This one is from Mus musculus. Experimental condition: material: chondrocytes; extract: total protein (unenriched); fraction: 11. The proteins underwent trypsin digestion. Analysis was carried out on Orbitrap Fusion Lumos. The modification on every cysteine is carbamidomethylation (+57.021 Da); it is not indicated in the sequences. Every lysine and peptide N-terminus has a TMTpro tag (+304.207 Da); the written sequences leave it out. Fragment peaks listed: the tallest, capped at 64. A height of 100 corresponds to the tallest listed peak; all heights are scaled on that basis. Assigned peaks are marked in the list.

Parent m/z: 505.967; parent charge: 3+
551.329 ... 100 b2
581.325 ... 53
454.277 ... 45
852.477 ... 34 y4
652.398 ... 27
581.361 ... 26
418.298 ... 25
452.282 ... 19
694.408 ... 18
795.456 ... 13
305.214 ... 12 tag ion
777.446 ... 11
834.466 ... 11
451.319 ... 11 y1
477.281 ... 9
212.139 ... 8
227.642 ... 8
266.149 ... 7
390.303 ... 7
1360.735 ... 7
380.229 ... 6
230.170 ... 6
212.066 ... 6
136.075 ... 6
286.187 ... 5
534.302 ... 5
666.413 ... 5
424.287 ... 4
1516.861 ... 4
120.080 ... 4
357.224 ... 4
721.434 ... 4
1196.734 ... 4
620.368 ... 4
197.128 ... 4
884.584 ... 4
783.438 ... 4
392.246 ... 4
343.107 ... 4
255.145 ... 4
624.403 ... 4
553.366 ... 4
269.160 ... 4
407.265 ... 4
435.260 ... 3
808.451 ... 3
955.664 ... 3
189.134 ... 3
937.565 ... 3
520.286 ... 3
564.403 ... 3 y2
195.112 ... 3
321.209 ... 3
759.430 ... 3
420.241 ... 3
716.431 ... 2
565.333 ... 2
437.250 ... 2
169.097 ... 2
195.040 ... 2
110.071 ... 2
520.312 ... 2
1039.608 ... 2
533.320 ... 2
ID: M[Oxidation]VICQLK
Conf.: low
Precursor neutral mass: 1514.879 Da